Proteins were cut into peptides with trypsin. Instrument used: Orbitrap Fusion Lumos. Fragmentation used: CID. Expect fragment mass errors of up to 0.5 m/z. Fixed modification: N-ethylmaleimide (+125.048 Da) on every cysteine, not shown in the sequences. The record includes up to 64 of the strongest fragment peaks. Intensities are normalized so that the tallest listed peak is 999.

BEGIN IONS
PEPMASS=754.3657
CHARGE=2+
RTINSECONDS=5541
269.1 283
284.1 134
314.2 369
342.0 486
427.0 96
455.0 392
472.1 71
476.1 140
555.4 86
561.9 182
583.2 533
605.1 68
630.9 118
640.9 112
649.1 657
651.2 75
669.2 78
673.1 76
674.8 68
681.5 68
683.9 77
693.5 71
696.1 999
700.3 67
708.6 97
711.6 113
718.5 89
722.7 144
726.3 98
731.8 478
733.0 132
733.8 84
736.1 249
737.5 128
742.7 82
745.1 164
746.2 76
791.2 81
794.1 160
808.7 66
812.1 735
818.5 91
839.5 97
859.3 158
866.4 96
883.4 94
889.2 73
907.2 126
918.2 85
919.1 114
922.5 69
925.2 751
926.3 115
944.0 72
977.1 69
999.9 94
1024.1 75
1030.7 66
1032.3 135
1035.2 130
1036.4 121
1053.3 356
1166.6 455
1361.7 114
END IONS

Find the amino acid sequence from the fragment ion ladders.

Charge 2+ and m/z 754.3657 put the neutral mass of the precursor at 1506.717 Da.

The y series is read from the C-terminus and starts from water plus a proton (19.018):
y2 284.1: +265.1 = a gap that may be H + K/Q (this step gives no order)
y4 561.9: +277.8 = a gap that may be D + Y, or F + M, or M + M(+15.99) (this step gives no order)
y5 649.1: +87.2 = S
y6 812.1: +163.0 = Y
y7 925.2: +113.1 = L/I
y8 1053.3: +128.1 = K/Q
y9 1166.6: +113.3 = L/I
Remaining mass between the last y ion and MH+: 341.1 = a gap that may be C(+125.05) + L/I (this step gives no order)

Stepping through the b ions from the N-terminus, beginning from a proton (1.007):
b2 342.0: +341.0 = a gap that may be C(+125.05) + L/I (this step gives no order)
b3 455.0: +113.0 = L/I
b4 583.2: +128.2 = K/Q
b5 696.1: +112.9 = L/I
b6 859.3: +163.2 = Y
b 1361.7: +502.4 = unidentified residues
(MH+ - H2O) less the final b ion: 128.0 = K/Q

Joining the ladders at b 1361.7 and y 284.1: 137.1 = H

What the steps support is [341.0]L(K/Q)LYS[277.8]H(K/Q); they leave the rest open. L is written for L/I.

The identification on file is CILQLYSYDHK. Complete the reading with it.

341.0: C(nem)I, 341.141 by calculation
277.8: YD, 278.090 by calculation
Peptide mass: 1506.718 Da (calculated).

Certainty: 99%
Peak labels: y2 (284.1), a2 (314.2), b2 (342.0), a3 (427.0), b3 (455.0), y4 (561.9), b4 (583.2), y5 (649.1), b5 (696.1), parent-H2O++ (745.1), y6-H2O (794.1), y6 (812.1), b6 (859.3), y7-H2O (907.2), a7 (918.2), y7 (925.2), y7 isotope (926.3), y8 (1053.3), y9 (1166.6), b10 (1361.7)